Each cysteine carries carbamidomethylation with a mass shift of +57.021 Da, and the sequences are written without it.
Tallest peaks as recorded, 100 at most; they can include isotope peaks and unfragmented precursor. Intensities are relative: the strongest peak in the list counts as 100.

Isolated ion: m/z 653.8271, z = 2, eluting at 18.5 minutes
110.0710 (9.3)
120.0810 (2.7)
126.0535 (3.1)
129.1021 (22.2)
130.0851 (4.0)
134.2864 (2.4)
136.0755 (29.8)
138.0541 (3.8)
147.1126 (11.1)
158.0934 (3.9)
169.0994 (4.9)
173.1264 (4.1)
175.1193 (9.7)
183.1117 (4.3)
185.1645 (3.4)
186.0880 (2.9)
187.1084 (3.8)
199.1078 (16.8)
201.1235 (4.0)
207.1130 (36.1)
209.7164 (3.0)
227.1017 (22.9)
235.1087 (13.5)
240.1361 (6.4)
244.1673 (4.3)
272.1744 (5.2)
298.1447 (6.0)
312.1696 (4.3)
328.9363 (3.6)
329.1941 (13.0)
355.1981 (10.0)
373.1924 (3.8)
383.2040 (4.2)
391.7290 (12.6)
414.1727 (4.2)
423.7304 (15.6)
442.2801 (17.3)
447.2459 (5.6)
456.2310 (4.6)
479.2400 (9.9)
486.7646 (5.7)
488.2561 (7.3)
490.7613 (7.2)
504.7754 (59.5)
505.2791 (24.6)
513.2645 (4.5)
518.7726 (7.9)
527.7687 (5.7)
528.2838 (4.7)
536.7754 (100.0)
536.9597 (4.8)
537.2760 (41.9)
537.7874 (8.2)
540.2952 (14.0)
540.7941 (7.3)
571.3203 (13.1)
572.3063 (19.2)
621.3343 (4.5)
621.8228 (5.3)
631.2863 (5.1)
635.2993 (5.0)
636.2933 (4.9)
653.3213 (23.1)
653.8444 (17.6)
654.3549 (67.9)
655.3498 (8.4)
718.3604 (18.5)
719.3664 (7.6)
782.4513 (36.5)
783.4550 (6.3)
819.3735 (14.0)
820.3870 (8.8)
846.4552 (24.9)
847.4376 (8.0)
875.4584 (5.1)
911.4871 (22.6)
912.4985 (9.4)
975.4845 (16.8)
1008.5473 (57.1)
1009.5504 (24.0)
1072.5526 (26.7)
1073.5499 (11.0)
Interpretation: YAPEKM[Oxidation]ELGPR (0.99)
Calculated mass: 1305.6387 Da; Precursor error: +0.7 ppm; Neutral mass: 1305.640 Da
Identified fragments:
* 136.08 = imm. Y
* 158.09 = y_1-17
* 169.10 = internal AP
* 175.12 = y_1
* 199.11 = internal PE-28
* 207.11 = a_2
* 227.10 = internal PE
* 235.11 = b_2
* 272.17 = y_2
* 312.17 = y_3-17
* 329.19 = y_3
* 355.20 = internal PEK
* 391.73 = y_7-64(2+)
* 423.73 = y_7(2+)
* 442.28 = y_4
* 479.24 = y_8-18(2+)
* 488.26 = y_8(2+)
* 527.77 = y_9-18(2+)
* 536.78 = y_9(2+)
* 537.28 = y_9(2+)+i
* 540.30 = y_10-64(2+)
* 540.79 = y_10-64(2+)+i
* 571.32 = y_5
* 572.31 = y_10(2+)
* 718.36 = y_6
* 719.37 = y_6+i
* 782.45 = y_7-64
* 783.46 = y_7-64+i
* 846.46 = y_7
* 975.48 = y_8
* 1008.55 = y_9-64
* 1009.55 = y_9-64+i
* 1072.55 = y_9
* 1073.55 = y_9+i

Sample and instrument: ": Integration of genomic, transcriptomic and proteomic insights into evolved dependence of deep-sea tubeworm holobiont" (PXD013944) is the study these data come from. Recorded for this sample: organism: Paraescarpia echinospica with endosymbiont; material: trophosome; setting: deep-sea cold seep. Digestion was done with trypsin. Data were collected on LTQ Orbitrap.